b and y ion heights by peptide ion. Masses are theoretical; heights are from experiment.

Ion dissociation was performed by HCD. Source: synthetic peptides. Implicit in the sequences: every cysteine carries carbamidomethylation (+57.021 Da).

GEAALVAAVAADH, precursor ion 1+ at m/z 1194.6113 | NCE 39
<pre>
  156.08 / 914 y1
  187.07 / 328 b2
  258.11 / 999 b3
  271.10 / 529 y2
  329.15 / 743 b4
  342.14 / 258 y3
  413.18 / 350 y4
  442.23 / 266 b5
  512.25 / 101 y5
  541.30 / 113 b6
  583.28 / 62 y6
  612.34 / 134 b7
  654.32 / 48 y7
  683.37 / 71 b8
  753.39 / 22 y8
</pre>

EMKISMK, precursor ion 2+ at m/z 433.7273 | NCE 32
<pre>
  147.11 / 994 y1
  261.09 / 31 b2
  278.15 / 312 y2
  303.69 / 137 y5 2+
  365.19 / 999 y3
  369.21 / 142 y6 2+
  389.19 / 20 b3
  478.27 / 729 y4
  502.27 / 34 b4
  606.36 / 623 y5
  720.34 / 59 b6
  737.40 / 120 y6
</pre>

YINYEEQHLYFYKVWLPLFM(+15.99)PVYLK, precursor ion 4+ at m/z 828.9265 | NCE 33
<pre>
  147.11 / 150 y1
  260.20 / 101 y2
  277.15 / 490 b2
  310.19 / 26 y5 2+
  391.20 / 180 b3
  423.26 / 149 y3
  539.24 / 28 b8 2+
  554.26 / 25 b4
  562.31 / 353 y9 2+
  618.86 / 45 y10 2+
  619.38 / 491 y5
  766.42 / 102 y6
  913.49 / 210 y7
  920.48 / 33 y21 3+
  1026.57 / 101 y8
  1077.46 / 161 b8
  1123.62 / 999 y9
  1190.55 / 54 b9
  1236.71 / 129 y10
  1353.61 / 40 b10
  1422.79 / 144 y11
  1500.68 / 49 b11
</pre>

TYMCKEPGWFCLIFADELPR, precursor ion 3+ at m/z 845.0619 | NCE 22
<pre>
  265.12 / 177 b2
  272.17 / 253 y2
  385.26 / 87 y3
  396.16 / 39 b3
  424.22 / 21 y7 2+
  480.76 / 50 y8 2+
  514.30 / 67 y4
  556.19 / 37 b4
  577.24 / 103 b9 2+
  617.32 / 78 y10 2+
  629.33 / 231 y5
  650.78 / 128 b10 2+
  684.28 / 25 b5
  690.85 / 67 y11 2+
  700.36 / 411 y6
  730.79 / 298 b11 2+
  787.34 / 455 b12 2+
  813.33 / 176 b6
  843.88 / 396 b13 2+
  847.43 / 999 y7
  860.93 / 141 y14 2+
  917.41 / 123 b14 2+
  952.93 / 58 b15 2+
  960.51 / 361 y8
  967.40 / 35 b8
  989.50 / 36 y16 2+
  1010.44 / 28 b16 2+
  1069.51 / 76 y17 2+
  1073.60 / 154 y9
  1131.51 / 59 b18 2+
  1135.03 / 189 y18 2+
  1153.48 / 109 b9
  1233.63 / 110 y10
  1300.55 / 87 b10
  1380.70 / 35 y11
  1460.58 / 30 b11
  1573.66 / 39 b12
</pre>

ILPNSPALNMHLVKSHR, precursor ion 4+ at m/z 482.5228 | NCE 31
<pre>
  175.12 / 601 y1
  227.18 / 609 b2
  312.18 / 62 y2
  399.21 / 271 y3
  438.76 / 170 y7 2+
  468.26 / 277 y12 3+
  504.28 / 104 y8 2+
  527.30 / 327 y4
  561.30 / 543 y9 2+
  567.64 / 263 y15 3+
  617.85 / 449 y10 2+
  626.37 / 369 y5
  653.36 / 419 y11 2+
  693.39 / 88 b7
  701.89 / 999 y12 2+
  739.46 / 242 y6
  745.41 / 804 y13 2+
  802.43 / 405 y14 2+
  876.52 / 217 y7
</pre>

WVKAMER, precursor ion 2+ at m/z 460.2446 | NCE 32
<pre>
  175.12 / 158 y1
  286.15 / 75 b2
  304.16 / 20 y2
  317.67 / 123 y5 2+
  367.20 / 37 y6 2+
  435.20 / 94 y3
  485.29 / 11 b4
  506.24 / 500 y4
  634.33 / 999 y5
  733.40 / 297 y6
</pre>

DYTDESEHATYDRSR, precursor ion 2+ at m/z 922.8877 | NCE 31
<pre>
  175.12 / 59 y1
  262.15 / 67 y2
  279.10 / 30 b2
  380.15 / 19 b3
  418.25 / 243 y3
  495.17 / 16 b4
  503.25 / 216 y8 2+
  567.77 / 34 y9 2+
  611.28 / 205 y10 2+
  624.21 / 22 b5
  675.81 / 705 y11 2+
  696.34 / 15 y5
  733.32 / 49 y12 2+
  783.84 / 68 y13 2+
  797.39 / 28 y6
  865.37 / 999 y14 2+
  868.43 / 32 y7
  977.35 / 64 b8
  1005.49 / 41 y8
  1048.39 / 44 b9
  1149.43 / 23 b10
  1312.50 / 22 b11
  1427.52 / 118 b12
  1583.62 / 18 b13
  1670.66 / 13 b14
</pre>

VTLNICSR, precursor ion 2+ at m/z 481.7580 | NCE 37
<pre>
  175.12 / 232 y1
  201.12 / 239 b2
  262.15 / 145 y2
  422.18 / 286 y3
  535.27 / 416 y4
  649.31 / 999 y5
  762.39 / 991 y6
  863.44 / 525 y7
</pre>